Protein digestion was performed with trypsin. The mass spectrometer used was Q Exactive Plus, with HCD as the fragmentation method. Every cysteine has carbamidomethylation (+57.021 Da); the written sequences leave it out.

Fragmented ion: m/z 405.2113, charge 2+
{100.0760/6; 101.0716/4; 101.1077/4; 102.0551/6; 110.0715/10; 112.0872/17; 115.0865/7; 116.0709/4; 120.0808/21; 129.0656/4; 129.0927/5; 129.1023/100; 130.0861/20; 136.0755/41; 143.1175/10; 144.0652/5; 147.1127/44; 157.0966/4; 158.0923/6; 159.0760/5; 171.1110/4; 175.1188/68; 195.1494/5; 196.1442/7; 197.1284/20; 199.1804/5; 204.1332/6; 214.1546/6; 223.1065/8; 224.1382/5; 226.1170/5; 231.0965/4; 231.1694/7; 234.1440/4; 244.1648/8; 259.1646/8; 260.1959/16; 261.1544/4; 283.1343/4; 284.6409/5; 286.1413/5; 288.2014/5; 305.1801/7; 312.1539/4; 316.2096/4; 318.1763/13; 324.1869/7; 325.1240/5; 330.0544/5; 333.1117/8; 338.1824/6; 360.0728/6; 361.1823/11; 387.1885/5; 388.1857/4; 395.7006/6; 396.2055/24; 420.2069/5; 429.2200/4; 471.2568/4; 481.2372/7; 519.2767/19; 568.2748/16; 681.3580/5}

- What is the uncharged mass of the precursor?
  808.408 Da, calculated as (m/z − 1.00728) × 2.

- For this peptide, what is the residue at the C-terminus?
  K (lysine).

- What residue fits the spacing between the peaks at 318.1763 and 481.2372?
  That is a gap of 163.0609, so it matches tyrosine (Y) (residue mass 163.0633).

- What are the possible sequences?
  {"QLSYGNK": 0.99}

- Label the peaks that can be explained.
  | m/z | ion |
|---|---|
| 129.1023 | y1-H2O |
| 147.1127 | y1 |
| 136.0755 | imm Y |
| 396.2055 | parent-H2O++ |
| 130.0861 | y1-NH3 |
| 568.2748 | y5 |
| 318.1763 | y3 |
| 481.2372 | y4 |
| 214.1546 | a2 |
| 284.6409 | y5++ |
| 681.3580 | y6 |
| 224.1382 | b2-H2O |
| 261.1544 | y2 |
| 101.1077 | imm K |
| 101.0716 | a1 |
| 312.1539 | b3-NH3 |

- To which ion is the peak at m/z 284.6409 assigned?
  m/z 284.6409 is labelled y5++, which refers to the last 5 residues (SYGNK), charge 2+.

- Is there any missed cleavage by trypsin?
  None present.